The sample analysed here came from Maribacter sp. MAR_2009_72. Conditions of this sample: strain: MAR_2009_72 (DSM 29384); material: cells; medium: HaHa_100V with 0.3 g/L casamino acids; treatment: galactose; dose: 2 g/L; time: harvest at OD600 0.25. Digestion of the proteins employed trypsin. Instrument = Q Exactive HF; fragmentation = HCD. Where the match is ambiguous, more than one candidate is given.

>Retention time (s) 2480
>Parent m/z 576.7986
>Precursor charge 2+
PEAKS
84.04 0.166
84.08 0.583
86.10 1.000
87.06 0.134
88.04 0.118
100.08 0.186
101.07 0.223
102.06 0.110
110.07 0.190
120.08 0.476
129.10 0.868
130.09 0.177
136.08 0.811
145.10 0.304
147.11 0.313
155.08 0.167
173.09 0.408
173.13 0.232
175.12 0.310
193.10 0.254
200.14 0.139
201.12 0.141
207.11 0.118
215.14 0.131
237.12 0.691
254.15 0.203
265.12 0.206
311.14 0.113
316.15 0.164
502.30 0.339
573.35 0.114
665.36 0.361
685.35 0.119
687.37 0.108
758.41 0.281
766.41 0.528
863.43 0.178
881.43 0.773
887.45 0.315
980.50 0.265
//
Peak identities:
y(1)	175.12
y(4)	502.30
y(5)	665.36
y(6)	766.41
y(7)	881.43
y(8)	980.50
b(2)	173.09
y(7)-H2O	863.43
b(2)-H2O	155.08
b(3)-H2O	254.15
a(2)	145.10
TV-CO internal	173.13
TV internal	201.12
TY-CO internal	237.12
TY internal	265.12
TVD internal	316.15
L/I immonium	86.10
D immonium	88.04
Y immonium	136.08
Matches: {"ATVDTYAE[+14.0157]LR": "highly likely, 85%"}
Modified residues: methylation on E8 | Formula: C50H81N13O18 | Calculated monoisotopic mass: 1151.5823 Da | Precursor mass error: +0.3 ppm | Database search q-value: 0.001 | Measured neutral mass: 1151.583 Da | Stretches of unproven order: A1-T2, A7-L9